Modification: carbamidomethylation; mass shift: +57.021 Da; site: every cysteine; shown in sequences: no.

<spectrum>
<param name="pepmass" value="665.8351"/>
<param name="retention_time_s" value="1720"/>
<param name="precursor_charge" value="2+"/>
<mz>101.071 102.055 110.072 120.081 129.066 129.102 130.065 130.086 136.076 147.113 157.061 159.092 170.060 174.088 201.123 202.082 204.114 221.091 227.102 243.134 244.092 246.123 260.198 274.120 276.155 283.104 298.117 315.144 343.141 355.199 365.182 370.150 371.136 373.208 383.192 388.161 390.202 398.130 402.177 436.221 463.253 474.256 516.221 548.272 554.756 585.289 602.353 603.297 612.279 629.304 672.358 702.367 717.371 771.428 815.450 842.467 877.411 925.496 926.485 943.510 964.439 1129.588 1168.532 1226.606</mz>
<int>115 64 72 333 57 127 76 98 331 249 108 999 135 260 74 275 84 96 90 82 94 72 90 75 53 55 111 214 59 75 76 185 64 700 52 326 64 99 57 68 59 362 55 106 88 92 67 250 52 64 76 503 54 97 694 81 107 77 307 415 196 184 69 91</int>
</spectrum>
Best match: NSWQLVETPEK - 0.99
Monoisotopic mass: 1329.6565 Da
Error: -0.6 ppm
Intensity explained: 69%
Backbone bonds with an ion: 9 of 10
From protein: Disks large-associated protein 4 (DLGAP4, Q9Y2H0)
Residues: 908-918
Order not shown by the fragments: N1-S2
Peak annotations:
ion	m/z
imm Q	101.07
imm E	102.06
y(1)-H2O	129.10
y(1)-NH3	130.09
y(1)	147.11
imm W	159.09
a(2)	174.09
b(2)	202.08
int. PE	227.10
int. SW-CO	246.12
int. SW	274.12
y(2)	276.16
int. WQ	315.14
y(3)-H2O	355.20
b(3)-H2O	370.15
b(3)-NH3	371.14
y(3)	373.21
b(3)	388.16
int. SWQ	402.18
y(8)-H2O++	463.25
y(4)	474.26
b(4)	516.22
y(5)-H2O	585.29
y(5)	603.30
b(5)-NH3	612.28
b(5)	629.30
y(6)	702.37
y(7)	815.45
y(8)-H2O	925.50
y(8)-NH3	926.49
y(8)	943.51
y(9)	1129.59

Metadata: The biological material was derived from Homo sapiens. Experimental condition: run type: fraction series; strain: Hep3B; material: cells; health: hepatocellular carcinoma; method: Q Exactive, data-dependent LC-MS/MS; fraction: fraction 1. Peptides were fragmented with HCD.